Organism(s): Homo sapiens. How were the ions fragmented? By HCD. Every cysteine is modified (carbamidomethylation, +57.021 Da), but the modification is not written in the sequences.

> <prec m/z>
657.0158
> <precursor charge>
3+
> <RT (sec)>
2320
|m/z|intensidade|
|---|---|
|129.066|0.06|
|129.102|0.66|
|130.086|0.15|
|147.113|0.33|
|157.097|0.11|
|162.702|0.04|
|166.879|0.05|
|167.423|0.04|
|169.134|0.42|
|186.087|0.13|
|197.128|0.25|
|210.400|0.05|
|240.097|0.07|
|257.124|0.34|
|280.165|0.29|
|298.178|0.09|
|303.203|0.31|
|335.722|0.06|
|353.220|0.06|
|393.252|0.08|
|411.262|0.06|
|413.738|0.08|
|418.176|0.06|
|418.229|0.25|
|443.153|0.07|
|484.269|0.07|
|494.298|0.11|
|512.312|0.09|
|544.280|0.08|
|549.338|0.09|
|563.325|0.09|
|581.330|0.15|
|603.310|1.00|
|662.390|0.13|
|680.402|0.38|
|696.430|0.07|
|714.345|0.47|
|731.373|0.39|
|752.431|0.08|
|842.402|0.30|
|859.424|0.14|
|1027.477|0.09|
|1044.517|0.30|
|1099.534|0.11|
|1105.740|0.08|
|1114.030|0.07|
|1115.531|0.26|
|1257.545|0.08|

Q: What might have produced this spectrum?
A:
  GVPVTITSVAGQQQGQDGVK [confident, 99%]

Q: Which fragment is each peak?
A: y1 at 147.113, y3 at 303.203, y4 at 418.229, y6 at 603.310, y7 at 731.373, y8 at 859.424, y10 at 1044.517, y11 at 1115.531, b2 at 157.097, b4 at 353.220, y1-NH3 at 130.086, y7-NH3 at 714.345, y8-NH3 at 842.402, y10-NH3 at 1027.477, b6-H2O at 549.338, a2 at 129.102, int(AG) at 129.066, int(VP-CO) at 169.134, int(GQ) at 186.087, int(VP) at 197.128, int(QQ) at 257.124, int(PVT-H2O) at 280.165, int(PVT) at 298.178, int(PVTI) at 411.262, int(PVTIT) at 512.312